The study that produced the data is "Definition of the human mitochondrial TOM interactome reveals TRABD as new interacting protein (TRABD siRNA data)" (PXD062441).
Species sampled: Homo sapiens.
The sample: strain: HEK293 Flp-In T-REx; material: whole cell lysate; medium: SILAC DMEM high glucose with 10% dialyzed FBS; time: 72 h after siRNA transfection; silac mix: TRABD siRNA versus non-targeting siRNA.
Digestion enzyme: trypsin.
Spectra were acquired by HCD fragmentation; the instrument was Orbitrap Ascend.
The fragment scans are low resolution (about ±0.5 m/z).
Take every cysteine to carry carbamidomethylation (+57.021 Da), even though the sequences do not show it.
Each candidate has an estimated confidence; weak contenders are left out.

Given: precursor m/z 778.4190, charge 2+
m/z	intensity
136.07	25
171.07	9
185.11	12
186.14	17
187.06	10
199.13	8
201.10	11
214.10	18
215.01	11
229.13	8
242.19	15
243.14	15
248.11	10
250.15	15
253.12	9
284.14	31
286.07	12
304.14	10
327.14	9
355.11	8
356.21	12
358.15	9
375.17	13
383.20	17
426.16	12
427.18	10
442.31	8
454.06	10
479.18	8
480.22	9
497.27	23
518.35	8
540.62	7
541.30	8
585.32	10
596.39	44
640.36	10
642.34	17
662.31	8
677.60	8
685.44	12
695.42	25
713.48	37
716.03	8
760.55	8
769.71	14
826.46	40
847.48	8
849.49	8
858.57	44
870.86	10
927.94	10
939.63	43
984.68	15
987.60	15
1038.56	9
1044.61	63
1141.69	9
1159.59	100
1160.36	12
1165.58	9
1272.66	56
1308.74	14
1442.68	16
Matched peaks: 136.07 -> immonium Y, 171.07 -> b2, 185.11 -> y1, 284.14 -> b3, 286.07 -> y2, 383.20 -> y3, 479.18 -> y4-H2O, 480.22 -> y4-NH3, 497.27 -> y4, 541.30 -> a6, 596.39 -> y5, 695.42 -> y6, 769.71 -> prec-H2O^2+, 858.57 -> y7, 987.60 -> y8, 1044.61 -> y9, 1159.59 -> y10, 1272.66 -> y11, 1442.68 -> y13
Possible identities:
#1 IGIIDGEYVVNPTR[Label:13C(6)15N(4)] (near certain, 99%)
Mods: a heavy SILAC label on R14
Cleavages seen: 13 of 13
From protein: Polyribonucleotide nucleotidyltransferase 1, mitochondrial (PNPT1, Q8TCS8)
Taxon: Homo sapiens
Residues the ladder does not order: none